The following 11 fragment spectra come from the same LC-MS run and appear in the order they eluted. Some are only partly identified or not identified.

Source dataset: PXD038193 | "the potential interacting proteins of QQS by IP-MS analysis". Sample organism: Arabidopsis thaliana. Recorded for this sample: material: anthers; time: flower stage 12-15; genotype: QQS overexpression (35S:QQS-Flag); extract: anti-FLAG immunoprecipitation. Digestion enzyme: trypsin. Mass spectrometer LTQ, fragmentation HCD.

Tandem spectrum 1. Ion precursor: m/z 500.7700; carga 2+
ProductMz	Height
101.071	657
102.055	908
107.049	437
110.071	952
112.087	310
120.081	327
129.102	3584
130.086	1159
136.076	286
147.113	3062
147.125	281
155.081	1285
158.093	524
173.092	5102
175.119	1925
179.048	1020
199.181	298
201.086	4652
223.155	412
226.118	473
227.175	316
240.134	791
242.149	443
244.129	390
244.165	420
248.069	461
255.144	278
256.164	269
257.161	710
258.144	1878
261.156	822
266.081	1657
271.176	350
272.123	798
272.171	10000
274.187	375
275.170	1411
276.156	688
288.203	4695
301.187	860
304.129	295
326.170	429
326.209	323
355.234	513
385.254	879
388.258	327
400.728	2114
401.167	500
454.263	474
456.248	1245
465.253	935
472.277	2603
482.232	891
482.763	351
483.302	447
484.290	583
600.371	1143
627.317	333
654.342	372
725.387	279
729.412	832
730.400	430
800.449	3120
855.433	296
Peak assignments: 102.055: immonium E; 129.102: y1-H2O; 130.086: y1-NH3; 147.113: y1; 173.092: a2; 201.086: b2; 244.129: a3; 258.144: y2-H2O; 272.123: b3; 276.156: y2; 326.170: int. PVE; 400.728: y7++; 401.167: b4; 454.263: y4-H2O; 456.248: y8-H2O++; 465.253: y8++; 472.277: y4; 600.371: y5; 725.387: b7; 729.412: y6; 800.449: y7
What it could be:
1) AEAEKPVEK | 0.99

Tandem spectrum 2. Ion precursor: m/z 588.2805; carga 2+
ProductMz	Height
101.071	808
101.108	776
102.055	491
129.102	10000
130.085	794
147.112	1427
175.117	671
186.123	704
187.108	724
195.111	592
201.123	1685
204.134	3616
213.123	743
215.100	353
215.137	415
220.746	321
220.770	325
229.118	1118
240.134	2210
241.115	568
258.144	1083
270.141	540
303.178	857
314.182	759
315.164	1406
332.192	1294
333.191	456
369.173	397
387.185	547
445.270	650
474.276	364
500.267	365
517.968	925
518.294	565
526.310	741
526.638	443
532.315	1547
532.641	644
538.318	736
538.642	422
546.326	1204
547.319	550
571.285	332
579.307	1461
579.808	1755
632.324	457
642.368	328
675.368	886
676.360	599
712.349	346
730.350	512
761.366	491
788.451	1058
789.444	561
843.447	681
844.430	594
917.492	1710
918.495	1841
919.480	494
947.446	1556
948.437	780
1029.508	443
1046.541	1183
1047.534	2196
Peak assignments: 102.055: immonium E; 175.117: y1; 201.123: a2; 229.118: b2; 258.144: a3; 303.178: y3; 632.324: y6; 761.366: y7; 947.446: y9
What it could be:
1) VEGEETLDGAR | 0.90
Apparently also in the isolation window: KEELETLQGK, 2+, precursor 587.82. Ions: 147.112: y1; 204.134: y2; 332.192: y3; 387.185: b3; 500.267: b4; 546.326: y5; 675.368: y6; 788.451: y7; 843.447: b7; 917.492: y8

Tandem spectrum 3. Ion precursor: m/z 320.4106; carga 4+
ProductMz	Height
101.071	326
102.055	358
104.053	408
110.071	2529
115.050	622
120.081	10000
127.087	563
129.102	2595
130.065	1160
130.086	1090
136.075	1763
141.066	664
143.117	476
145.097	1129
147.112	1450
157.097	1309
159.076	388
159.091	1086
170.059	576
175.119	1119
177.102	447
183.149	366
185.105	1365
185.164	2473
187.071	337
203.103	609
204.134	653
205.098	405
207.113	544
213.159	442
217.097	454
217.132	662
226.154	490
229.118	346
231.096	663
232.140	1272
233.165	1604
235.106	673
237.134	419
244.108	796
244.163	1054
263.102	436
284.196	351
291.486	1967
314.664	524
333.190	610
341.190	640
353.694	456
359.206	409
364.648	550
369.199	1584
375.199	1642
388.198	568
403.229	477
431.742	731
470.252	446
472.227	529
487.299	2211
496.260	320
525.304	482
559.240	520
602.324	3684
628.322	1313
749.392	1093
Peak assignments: 102.055: immonium E; 110.071: immonium H; 129.102: y1-H2O; 130.086: y1-NH3; 145.097: a2; 147.112: y1; 159.091: immonium W; 333.190: y2; 353.694: y5++; 403.229: y6++; 470.252: y3; 496.260: y8++
What it could be:
1) TADGEVHVHWK | 0.90

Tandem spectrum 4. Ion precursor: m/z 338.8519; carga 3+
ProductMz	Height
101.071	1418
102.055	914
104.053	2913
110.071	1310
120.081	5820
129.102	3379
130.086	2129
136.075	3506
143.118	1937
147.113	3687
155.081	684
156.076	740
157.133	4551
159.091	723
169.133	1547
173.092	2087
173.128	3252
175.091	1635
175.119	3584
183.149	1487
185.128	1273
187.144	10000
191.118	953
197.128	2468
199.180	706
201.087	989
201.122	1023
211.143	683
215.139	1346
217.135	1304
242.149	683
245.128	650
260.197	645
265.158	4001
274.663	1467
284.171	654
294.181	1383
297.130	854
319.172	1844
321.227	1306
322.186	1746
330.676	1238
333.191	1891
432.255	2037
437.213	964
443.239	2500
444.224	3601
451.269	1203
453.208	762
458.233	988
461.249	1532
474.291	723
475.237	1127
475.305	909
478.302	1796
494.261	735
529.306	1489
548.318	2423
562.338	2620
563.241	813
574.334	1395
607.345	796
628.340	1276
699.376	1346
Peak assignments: 104.053: immonium M; 110.071: immonium H; 129.102: y1-H2O; 130.086: y1-NH3; 147.113: y1; 157.133: a2; 185.128: b2; 242.149: int. AGL; 284.171: y2; 444.224: b5; 458.233: y4; 628.340: y6; 699.376: y7
What it could be:
1) ALMAGLSSHK | 0.99

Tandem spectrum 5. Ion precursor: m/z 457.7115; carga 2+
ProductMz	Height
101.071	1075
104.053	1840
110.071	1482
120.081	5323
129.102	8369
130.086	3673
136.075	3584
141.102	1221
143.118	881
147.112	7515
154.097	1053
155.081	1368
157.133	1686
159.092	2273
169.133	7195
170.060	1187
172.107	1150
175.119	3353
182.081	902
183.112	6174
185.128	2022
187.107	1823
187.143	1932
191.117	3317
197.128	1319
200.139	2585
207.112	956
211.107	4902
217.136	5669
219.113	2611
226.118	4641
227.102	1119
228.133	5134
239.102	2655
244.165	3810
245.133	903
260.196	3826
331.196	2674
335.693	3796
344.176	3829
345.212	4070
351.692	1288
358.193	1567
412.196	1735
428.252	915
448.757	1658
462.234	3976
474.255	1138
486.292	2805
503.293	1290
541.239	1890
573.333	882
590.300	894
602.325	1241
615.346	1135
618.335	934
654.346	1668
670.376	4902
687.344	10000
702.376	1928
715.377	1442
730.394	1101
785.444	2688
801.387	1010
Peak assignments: 104.053: immonium M; 129.102: y1-H2O; 130.086: y1-NH3; 147.112: y1; 187.107: y2-NH3
What it could be:
1) M(+15.99)TMLSMGK | 0.30
2) MTM(+15.99)LSMGK | 0.20
3) MTMLSM(+15.99)GK | 0.10

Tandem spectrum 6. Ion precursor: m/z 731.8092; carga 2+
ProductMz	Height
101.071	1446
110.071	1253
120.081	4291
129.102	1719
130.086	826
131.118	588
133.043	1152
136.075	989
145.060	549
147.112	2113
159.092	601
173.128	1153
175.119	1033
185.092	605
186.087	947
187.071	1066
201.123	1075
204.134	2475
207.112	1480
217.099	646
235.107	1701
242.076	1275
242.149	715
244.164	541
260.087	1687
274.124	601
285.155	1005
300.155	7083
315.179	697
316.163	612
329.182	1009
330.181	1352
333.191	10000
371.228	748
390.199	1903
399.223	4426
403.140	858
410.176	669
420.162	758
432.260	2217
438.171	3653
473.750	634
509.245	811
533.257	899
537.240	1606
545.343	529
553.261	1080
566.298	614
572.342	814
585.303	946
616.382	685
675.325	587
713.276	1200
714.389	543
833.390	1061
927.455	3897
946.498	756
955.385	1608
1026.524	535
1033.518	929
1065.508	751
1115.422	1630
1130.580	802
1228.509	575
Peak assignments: 101.071: immonium Q; 120.081: immonium F; 129.102: y1-H2O; 130.086: y1-NH3; 133.043: immonium C(cam); 136.075: immonium Y; 147.112: y1; 204.134: y2; 207.112: a2; 217.099: b2-H2O; 235.107: b2; 330.181: b3-H2O; 390.199: y4; 403.140: int. C(+57.02)NQ; 553.261: y5; 955.385: y8; 1115.422: y9; 1228.509: y10
What it could be:
1) FSLC(+57.02)NQC(+57.02)YGEGK | 0.99
Protein's organism: Arabidopsis thaliana

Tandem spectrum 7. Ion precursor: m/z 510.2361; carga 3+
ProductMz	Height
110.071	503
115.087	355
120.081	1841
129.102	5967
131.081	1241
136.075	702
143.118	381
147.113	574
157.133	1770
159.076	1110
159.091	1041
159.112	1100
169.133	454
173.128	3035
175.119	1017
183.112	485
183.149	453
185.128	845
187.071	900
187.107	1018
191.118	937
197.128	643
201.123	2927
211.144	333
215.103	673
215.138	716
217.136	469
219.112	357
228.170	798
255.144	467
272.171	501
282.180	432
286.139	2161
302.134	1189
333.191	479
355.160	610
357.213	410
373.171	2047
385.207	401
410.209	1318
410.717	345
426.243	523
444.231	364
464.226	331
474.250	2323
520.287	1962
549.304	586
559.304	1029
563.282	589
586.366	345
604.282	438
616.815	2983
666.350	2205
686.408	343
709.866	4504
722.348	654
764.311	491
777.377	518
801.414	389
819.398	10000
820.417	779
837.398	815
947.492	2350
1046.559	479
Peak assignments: 110.071: immonium H; 131.081: a2; 159.076: b2; 159.091: immonium W; 175.119: y1; 464.226: y7++
What it could be:
1) SAADAWC(+57.02)HLDVQR | 0.90

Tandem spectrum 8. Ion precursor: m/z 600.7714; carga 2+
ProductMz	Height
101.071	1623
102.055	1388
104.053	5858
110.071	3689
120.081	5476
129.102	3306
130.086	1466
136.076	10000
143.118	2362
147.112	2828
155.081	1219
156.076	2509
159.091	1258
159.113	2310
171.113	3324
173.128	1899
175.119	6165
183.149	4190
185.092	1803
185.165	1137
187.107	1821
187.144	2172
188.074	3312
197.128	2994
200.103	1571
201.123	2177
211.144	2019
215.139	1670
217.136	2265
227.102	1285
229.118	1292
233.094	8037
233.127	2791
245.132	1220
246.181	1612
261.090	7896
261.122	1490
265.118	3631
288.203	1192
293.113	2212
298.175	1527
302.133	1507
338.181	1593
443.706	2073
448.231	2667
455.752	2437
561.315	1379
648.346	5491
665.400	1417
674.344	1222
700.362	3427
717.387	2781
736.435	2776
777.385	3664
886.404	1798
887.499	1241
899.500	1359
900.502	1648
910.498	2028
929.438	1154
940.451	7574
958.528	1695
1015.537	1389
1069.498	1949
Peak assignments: 102.055: immonium E; 104.053: immonium M; 136.076: immonium Y; 159.091: immonium W; 175.119: y1; 233.094: a2; 261.090: b2; 448.231: y3; 561.315: y4; 648.346: y5; 777.385: y6; 940.451: y7; 1069.498: y8
What it could be:
1) MEYESISWR | 0.99

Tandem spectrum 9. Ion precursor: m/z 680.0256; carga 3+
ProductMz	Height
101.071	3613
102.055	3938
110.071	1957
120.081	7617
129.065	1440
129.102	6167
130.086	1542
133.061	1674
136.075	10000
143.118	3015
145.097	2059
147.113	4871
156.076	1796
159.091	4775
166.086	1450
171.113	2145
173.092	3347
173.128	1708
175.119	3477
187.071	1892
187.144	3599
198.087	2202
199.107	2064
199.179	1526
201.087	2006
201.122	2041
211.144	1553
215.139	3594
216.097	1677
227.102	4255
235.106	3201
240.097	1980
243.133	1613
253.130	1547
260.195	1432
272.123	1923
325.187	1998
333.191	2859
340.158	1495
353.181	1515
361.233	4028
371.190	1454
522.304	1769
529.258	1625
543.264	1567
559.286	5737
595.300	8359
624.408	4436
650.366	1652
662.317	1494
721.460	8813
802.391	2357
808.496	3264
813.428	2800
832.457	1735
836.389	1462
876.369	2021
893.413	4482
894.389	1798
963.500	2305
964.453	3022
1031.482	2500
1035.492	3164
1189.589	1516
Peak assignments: 101.071: immonium Q; 102.055: a1; 129.102: y1-H2O; 130.086: y1-NH3; 147.113: y1; 173.092: a2; 201.087: b2; 260.195: y2; 272.123: b3; 353.181: b4-H2O; 361.233: y7++; 371.190: b4; 624.408: y6; 721.460: y7; 808.496: y8
What it could be:
1) EAAVC(+57.02)LSELEQSPPPAVLK | 0.90

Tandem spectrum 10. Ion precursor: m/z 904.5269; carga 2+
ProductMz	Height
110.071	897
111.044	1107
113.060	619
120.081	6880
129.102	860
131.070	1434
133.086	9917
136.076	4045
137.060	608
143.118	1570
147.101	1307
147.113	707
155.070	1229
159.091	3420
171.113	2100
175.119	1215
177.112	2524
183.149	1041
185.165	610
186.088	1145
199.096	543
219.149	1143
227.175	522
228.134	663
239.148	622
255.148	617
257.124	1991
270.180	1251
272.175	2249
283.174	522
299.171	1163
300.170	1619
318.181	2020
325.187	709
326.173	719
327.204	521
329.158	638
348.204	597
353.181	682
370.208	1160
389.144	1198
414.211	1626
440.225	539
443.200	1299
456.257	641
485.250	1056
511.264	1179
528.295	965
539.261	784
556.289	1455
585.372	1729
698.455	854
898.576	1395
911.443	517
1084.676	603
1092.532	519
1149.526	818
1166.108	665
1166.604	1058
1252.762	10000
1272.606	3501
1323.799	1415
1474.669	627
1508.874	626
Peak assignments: 159.091: immonium W; 175.119: y1; 257.124: int. NAA; 272.175: a2; 299.171: int. LNA; 300.170: b2; 370.208: int. LNAA; 414.211: b3; 485.250: b4; 528.295: a5; 539.261: b5-NH3; 556.289: b5; 585.372: y5; 698.455: y6; 898.576: y8; 1084.676: y10; 1252.762: y12; 1323.799: y13; 1508.874: y15
What it could be:
1) WLNAAPASVSILPSIIR | 0.99

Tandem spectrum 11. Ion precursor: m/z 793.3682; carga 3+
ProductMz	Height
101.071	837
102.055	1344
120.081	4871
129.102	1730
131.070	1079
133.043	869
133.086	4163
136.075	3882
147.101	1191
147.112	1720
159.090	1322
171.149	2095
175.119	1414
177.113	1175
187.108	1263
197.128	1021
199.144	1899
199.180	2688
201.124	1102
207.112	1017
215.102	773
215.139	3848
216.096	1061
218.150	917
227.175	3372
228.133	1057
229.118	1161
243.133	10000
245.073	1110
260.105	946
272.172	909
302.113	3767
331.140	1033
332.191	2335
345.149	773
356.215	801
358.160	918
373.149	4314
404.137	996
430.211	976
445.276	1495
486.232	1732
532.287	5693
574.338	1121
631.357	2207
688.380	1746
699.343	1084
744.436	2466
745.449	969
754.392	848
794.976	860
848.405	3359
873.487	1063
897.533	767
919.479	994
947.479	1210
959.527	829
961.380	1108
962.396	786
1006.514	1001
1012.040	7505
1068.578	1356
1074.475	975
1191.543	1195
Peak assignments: 101.071: immonium Q; 102.055: immonium E; 129.102: y1-H2O; 133.043: immonium C(cam); 147.112: y1; 159.090: immonium W; 201.124: y2-NH3; 218.150: y2; 260.105: b3; 331.140: b4; 332.191: y3; 430.211: b5; 445.276: y4; 631.357: y5; 688.380: y6; 848.405: y7; 947.479: y8; 961.380: b10; 1074.475: b11; 1191.543: y10
What it could be:
1) MGAAVGQDC(+57.02)ALLDEVC(+57.02)GWINAK | 0.99